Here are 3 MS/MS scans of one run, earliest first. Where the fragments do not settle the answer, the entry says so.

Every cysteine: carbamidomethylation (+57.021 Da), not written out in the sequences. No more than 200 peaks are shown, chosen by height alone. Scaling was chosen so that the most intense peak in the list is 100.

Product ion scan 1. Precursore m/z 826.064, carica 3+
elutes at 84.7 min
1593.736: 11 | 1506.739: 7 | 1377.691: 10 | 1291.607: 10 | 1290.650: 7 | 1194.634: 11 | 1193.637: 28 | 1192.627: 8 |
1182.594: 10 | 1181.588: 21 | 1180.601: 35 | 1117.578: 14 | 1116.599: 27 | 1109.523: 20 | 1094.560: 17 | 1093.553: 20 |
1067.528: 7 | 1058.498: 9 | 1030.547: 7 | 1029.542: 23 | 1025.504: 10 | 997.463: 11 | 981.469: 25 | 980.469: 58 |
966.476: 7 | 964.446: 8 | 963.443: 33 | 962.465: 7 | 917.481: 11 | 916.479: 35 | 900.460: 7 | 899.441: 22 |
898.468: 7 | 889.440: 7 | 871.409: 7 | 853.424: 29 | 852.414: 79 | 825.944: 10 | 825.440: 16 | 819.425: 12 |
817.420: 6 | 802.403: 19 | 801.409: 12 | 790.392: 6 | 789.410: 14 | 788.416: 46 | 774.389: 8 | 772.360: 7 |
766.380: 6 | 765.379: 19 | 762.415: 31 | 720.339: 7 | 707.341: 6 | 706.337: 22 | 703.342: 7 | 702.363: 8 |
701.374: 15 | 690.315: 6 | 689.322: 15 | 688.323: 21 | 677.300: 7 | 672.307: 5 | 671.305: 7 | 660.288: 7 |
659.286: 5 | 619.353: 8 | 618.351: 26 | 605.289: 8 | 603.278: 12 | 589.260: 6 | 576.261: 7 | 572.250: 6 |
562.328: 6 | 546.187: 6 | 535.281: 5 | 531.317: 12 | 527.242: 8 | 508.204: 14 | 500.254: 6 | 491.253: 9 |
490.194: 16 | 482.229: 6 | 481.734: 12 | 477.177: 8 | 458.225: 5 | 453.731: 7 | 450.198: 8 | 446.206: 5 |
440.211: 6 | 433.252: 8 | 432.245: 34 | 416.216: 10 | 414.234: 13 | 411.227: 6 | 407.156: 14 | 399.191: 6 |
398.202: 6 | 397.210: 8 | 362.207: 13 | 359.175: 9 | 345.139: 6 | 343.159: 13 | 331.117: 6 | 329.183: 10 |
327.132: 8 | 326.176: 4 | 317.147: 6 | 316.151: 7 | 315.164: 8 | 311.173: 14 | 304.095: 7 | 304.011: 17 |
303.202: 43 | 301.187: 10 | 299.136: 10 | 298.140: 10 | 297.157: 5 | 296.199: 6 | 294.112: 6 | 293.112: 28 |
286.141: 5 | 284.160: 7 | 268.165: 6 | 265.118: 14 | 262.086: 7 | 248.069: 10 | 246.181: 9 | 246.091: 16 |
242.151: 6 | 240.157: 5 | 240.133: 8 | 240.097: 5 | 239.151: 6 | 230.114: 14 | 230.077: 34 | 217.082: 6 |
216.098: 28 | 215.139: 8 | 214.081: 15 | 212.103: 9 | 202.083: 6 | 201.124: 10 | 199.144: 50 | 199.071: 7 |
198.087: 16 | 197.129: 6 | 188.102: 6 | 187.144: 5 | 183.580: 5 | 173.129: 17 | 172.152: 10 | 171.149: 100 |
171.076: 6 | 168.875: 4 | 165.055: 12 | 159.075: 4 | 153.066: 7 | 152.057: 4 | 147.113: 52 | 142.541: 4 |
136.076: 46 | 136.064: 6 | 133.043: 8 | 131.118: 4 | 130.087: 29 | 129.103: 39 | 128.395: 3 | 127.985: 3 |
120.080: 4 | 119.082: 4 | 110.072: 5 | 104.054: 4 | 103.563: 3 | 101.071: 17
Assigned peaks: 147.113 = y1, 246.181 = y2, 303.202 = y3, 432.245 = y4, 531.317 = y5, 618.351 = y6, 765.379 = y7, 852.414 = y8, 980.469 = y9, 1093.553 = y10, 199.144 = b2, 362.207 = b3, 491.253 = b4, 605.289 = b5, 706.337 = b6, 819.425 = b7, 129.103 = y1-H2O, 130.087 = y1-NH3, 414.234 = y4-H2O, 788.416 = y8-CH4SO, 916.479 = y9-CH4SO, 962.465 = y9-H2O, 963.443 = y9-NH3, 481.734 = y9-H2O++, 482.229 = y9-NH3++, 1291.607 = y12-NH3, 688.323 = b6-H2O, 801.409 = b7-H2O, 802.403 = b7-NH3, 171.149 = a2, 173.129 = internal-LS-CO, 187.144 = internal-TL-CO, 188.102 = internal-NT-CO, 197.129 = internal-TL-H2O, 198.087 = internal-NT-H2O, 201.124 = internal-LS, 212.103 = internal-TQ-H2O, 215.139 = internal-TL, 216.098 = internal-NT, 230.114 = internal-TQ, 242.151 = internal-LQ, 248.069 = internal-SC, 262.086 = internal-CT, 265.118 = internal-YE-CO, 286.141 = internal-VEG, 293.112 = internal-YE, 298.140 = internal-SVE-H2O, 299.136 = internal-TQS-H2O, 311.173 = internal-NTL-H2O, 316.151 = internal-SVE, 317.147 = internal-TQS, 327.132 = internal-ENT-H2O, 329.183 = internal-NTL, 345.139 = internal-ENT, 407.156 = internal-YEN, 416.216 = internal-NTLS, 458.225 = internal-ENTL, 477.177 = internal-SCTQ, 508.204 = internal-YENT, 101.071 = Q immonium, 104.054 = M immonium, 133.043 = C(cam) immonium, 136.076 = Y immonium, 172.152 = a2 M+1, 294.112 = internal-YE M+1, 433.252 = y4 M+1, 619.353 = y6 M+1, 689.322 = b6-H2O M+1, 707.341 = b6 M+1, 766.380 = y7 M+1, 853.424 = y8 M+1, 917.481 = y9-CH4SO M+1, 964.446 = y9-NH3 M+1, 981.469 = y9 M+1, 1094.560 = y10 M+1
Top candidate: VVYENTLSCTQSLQSM[+15.9949]SVEGVK with an M+1 precursor
Chance of being right: 99%
Elemental formula: C103H171N27O39S2 | Calculated monoisotopic mass: 2474.1669 Da | Matched intensity: 60% | From protein: Elongation factor Ts (tsf, A0AAI8QG51) | Order not shown by the fragments: S8-S12

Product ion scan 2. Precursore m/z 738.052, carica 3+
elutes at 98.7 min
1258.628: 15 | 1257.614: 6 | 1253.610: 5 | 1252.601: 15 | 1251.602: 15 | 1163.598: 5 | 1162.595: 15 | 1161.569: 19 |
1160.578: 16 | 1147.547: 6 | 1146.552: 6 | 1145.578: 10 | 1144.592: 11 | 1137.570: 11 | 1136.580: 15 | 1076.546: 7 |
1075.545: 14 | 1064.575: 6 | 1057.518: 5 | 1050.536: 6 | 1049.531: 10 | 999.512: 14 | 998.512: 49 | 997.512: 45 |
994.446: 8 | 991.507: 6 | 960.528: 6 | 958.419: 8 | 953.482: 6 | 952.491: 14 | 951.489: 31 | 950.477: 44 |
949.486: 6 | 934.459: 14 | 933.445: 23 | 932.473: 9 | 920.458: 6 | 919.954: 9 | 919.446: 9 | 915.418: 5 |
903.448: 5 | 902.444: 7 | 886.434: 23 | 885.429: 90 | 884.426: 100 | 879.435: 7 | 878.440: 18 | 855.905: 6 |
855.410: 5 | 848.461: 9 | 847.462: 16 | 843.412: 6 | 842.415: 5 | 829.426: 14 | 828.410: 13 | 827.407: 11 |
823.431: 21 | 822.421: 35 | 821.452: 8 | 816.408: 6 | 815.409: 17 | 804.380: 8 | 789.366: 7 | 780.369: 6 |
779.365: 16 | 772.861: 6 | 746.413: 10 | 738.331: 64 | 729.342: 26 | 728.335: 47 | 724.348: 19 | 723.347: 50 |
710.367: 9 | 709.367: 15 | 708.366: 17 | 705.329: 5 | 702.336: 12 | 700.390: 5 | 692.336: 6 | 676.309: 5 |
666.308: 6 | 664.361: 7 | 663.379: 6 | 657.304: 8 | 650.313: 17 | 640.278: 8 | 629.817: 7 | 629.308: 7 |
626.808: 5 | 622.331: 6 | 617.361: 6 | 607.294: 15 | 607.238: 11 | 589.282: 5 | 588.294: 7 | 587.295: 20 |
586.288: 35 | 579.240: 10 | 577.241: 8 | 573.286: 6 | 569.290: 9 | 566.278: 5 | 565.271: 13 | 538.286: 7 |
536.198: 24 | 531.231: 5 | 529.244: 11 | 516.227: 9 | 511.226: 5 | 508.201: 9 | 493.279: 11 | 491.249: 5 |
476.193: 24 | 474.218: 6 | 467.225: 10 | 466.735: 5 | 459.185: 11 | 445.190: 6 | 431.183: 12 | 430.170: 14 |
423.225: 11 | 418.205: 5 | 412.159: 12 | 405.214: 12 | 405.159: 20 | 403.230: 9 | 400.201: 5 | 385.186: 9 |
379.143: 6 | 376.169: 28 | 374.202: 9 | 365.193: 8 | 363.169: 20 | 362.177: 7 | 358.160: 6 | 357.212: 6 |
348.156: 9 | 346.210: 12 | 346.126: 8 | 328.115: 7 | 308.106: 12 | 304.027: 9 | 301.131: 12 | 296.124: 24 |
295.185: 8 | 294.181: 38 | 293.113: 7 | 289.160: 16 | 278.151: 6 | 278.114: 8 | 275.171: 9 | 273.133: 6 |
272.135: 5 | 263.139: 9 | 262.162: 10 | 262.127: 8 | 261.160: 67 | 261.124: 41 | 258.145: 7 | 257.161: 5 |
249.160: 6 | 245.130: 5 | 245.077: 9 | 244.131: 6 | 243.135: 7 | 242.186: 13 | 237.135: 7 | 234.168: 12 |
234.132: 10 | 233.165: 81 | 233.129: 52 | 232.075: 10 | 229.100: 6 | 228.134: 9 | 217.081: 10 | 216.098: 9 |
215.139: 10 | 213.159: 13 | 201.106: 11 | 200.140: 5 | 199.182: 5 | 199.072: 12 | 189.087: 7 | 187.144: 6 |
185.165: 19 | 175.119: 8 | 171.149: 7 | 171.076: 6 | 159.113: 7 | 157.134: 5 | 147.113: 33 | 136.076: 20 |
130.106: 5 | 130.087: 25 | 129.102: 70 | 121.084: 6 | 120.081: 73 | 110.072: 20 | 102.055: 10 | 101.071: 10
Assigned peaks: 147.113 = y1, 294.181 = y2, 423.225 = y3, 586.288 = y4, 723.347 = y5, 362.177 = y5++, 822.421 = y6, 950.477 = y7, 1049.531 = y8, 1136.580 = y9, 1251.602 = y10, 855.410 = y14++, 919.446 = y15++, 261.160 = b2, 617.361 = b5, 746.413 = b6, 847.462 = b7, 960.528 = b8, 538.286 = b9++, 1162.595 = b10, 129.102 = y1-H2O, 130.087 = y1-NH3, 405.214 = y3-H2O, 705.329 = y5-H2O, 932.473 = y7-H2O, 933.445 = y7-NH3, 466.735 = y7-H2O++, 467.225 = y7-NH3++, 789.366 = y13-NH3++, 365.193 = b6-NH3++, 1144.592 = b10-H2O, 1145.578 = b10-NH3, 573.286 = b10-NH3++, 622.331 = b11-H2O++, 233.165 = a2, 328.115 = internal-DET-H2O, 346.126 = internal-DET, 357.212 = internal-IKD, 400.201 = internal-VHY, 412.159 = internal-HYE-H2O, 430.170 = internal-HYE, 474.218 = internal-KDET, 529.244 = internal-VHYE, 577.241 = internal-HYEF, 101.071 = Q immonium, 102.055 = E immonium, 110.072 = H immonium, 120.081 = F immonium, 136.076 = Y immonium, 121.084 = F immonium M+1, 130.106 = y1-H2O M+1, 234.168 = a2 M+1, 262.162 = b2 M+1, 295.185 = y2 M+1, 587.295 = y4 M+1, 588.294 = y4 M+2, 724.348 = y5 M+1, 823.431 = y6 M+1, 848.461 = b7 M+1, 855.905 = y14++ M+1, 919.954 = y15++ M+1, 920.458 = y15++ M+2, 1050.536 = y8 M+1, 1163.598 = b10 M+1, 1252.601 = y10 M+1, 1253.610 = y10 M+2
Top candidate: FLIKDETLDSVQVHYEFK with an M+1 precursor
Chance of being right: 99%
Elemental formula: C103H155N23O31 | Calculated monoisotopic mass: 2210.1259 Da | Matched intensity: 39% | From protein: DNA-directed RNA polymerase subunit alpha (rpoA, A0AAI8QGM9) | Order not shown by the fragments: F1-L2

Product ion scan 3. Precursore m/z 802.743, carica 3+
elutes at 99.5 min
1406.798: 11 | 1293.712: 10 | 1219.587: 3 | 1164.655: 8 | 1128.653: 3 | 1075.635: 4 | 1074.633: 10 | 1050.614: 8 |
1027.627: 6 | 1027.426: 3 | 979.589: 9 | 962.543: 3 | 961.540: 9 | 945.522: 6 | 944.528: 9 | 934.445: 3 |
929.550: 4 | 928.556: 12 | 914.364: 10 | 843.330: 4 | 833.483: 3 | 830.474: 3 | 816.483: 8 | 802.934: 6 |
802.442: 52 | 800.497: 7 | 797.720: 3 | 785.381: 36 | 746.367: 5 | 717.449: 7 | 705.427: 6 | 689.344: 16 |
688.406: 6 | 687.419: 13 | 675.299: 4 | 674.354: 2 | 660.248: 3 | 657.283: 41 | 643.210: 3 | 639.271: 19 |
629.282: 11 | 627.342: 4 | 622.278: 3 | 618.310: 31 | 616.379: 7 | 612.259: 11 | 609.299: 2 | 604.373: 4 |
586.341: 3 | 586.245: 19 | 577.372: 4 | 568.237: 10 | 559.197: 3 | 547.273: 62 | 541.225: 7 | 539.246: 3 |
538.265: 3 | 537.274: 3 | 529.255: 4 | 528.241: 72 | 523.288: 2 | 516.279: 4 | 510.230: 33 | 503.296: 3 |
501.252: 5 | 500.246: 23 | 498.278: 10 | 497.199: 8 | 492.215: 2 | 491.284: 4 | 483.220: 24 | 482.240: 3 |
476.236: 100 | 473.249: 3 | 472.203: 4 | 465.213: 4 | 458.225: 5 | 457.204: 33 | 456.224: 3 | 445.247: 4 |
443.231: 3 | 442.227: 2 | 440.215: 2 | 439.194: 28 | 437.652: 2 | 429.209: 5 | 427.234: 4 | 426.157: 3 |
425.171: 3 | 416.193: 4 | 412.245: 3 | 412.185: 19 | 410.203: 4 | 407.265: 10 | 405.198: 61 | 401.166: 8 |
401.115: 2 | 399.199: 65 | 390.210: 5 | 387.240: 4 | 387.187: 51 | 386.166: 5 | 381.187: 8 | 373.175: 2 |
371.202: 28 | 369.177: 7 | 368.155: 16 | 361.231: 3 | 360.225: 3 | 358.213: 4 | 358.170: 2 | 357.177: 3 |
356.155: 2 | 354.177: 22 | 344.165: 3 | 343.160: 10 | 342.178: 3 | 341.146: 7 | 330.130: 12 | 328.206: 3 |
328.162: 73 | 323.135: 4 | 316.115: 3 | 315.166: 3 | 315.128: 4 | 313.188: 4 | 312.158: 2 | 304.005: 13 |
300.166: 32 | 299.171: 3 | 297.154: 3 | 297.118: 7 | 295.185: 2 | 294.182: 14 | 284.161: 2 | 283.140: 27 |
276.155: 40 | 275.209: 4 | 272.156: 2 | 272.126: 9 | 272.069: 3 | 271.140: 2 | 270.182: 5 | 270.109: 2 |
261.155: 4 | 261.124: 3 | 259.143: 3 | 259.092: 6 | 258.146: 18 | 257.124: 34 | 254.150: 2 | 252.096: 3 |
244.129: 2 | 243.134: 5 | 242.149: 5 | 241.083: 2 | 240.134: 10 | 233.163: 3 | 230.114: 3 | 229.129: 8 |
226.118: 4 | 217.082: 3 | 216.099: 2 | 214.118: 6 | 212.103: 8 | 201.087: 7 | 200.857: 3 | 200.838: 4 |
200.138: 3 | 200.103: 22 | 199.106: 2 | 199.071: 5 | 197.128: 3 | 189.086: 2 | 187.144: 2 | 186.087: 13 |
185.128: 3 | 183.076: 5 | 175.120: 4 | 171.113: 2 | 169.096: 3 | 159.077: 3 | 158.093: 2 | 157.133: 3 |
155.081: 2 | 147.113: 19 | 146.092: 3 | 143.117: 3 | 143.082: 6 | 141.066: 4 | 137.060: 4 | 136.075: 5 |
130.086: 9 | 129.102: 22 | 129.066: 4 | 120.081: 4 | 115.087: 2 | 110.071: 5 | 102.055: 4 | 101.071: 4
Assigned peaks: 147.113 = y1, 294.182 = y2, 407.265 = y3, 577.372 = y5, 705.427 = y6, 833.483 = y7, 961.540 = y8, 1074.633 = y9, 129.102 = y1-H2O, 130.086 = y1-NH3, 688.406 = y6-NH3, 944.528 = y8-NH3, 1128.653 = y10-NH3, 272.069 = b2-NH3, 401.115 = b3-NH3, 643.210 = b5-H2O, 843.330 = b7-NH3, 914.364 = b8-NH3, 657.283 = b12-H2O++, 934.445 = b17-H2O++, 101.071 = a1, 102.055 = E immonium, 120.081 = F immonium, 295.185 = y2 M+1, 962.543 = y8 M+1, 1075.635 = y9 M+1
Top candidate: QCEENKAALESALQQQGIIFK with an M+1 precursor
Chance of being right: 70%
Alternative assignments: none of these, probability 30%

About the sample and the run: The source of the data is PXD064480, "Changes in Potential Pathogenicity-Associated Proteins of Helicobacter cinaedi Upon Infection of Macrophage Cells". The sample was obtained from Helicobacter cinaedi CCUG 18818 = ATCC BAA-847. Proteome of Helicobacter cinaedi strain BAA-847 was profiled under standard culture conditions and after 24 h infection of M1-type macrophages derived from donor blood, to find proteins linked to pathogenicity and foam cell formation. The sample: strain: ATCC BAA-847. Proteins were digested with trypsin. Analysis was carried out on Q Exactive HF.